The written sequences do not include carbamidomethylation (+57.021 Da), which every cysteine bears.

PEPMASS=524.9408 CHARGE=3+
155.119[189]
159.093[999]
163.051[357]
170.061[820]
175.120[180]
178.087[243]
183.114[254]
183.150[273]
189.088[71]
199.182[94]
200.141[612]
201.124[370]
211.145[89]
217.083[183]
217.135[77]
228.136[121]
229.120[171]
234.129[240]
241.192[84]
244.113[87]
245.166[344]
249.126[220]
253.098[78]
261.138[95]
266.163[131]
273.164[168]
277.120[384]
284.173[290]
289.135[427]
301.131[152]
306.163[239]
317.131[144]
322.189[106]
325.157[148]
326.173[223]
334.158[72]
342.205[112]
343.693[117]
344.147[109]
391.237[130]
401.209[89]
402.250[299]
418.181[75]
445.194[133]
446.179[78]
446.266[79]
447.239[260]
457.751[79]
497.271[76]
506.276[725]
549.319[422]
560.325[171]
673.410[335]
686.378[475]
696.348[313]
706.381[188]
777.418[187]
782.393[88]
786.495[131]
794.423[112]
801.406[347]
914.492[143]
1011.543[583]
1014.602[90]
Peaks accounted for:
175.120: y_1 +R
402.250: y_4 +GLG
549.319: y_5 +F
686.378: y_6 +H
343.693: y_6++
801.406: y_7 +D
401.209: y_7++
914.492: y_8 +L
457.751: y_8++
1011.543: y_9 +P
506.276: y_9++
334.158: b_2 +WF
497.271: y_9-H2O++
445.194: b_3-H2O
306.163: a_2
326.173: internal-EVP
159.093: imm(W)
Leading candidate: WFEVPLDHFGLGR
Match probability: 0.99
Modified residues: none
Theoretical neutral mass: 1571.7885 Da
Precursor mass error: +7.7 ppm
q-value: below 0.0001
Probably mixed in: NLTDLDLILIYHK, 3+, precursor 524.30. Ions: b_2 228.136, y_2 284.173, y_3 447.239, y_4 560.325, y_5 673.410, y_6 786.495, y_8 1014.602

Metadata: Source organism: Bombyx mori. Protein cleavage by trypsin. The spectra come from Orbitrap Exploris 480, and fragmentation was by HCD.